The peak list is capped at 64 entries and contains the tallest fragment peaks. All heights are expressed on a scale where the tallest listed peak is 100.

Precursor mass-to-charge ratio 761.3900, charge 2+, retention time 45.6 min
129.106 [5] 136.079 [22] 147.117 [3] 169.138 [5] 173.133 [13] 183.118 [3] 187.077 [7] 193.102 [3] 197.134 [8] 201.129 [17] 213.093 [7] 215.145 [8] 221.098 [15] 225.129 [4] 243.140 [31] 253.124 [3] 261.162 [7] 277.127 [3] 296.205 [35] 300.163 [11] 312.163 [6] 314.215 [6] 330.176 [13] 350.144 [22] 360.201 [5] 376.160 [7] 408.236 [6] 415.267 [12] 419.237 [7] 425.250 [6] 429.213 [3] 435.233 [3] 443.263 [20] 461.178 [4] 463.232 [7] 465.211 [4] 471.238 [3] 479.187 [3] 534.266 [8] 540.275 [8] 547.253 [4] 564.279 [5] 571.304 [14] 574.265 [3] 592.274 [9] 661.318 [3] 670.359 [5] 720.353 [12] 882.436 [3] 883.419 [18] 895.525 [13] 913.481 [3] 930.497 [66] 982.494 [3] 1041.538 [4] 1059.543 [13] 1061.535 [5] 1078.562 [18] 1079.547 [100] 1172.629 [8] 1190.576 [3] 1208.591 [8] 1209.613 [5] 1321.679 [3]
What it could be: {"LSLEPVYWN(deam)SANK": 0.30, "LSLEPVYWNSANK as its M+1 isotope": 0.15, "LSLEPVYWNSAN(deam)K": 0.15, "other": 0.40}
Peak assignments, assuming the first:
661.318: y(11)++
1190.576: b(10)+

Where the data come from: Species: Homo sapiens. Peptide fragmentation: HCD.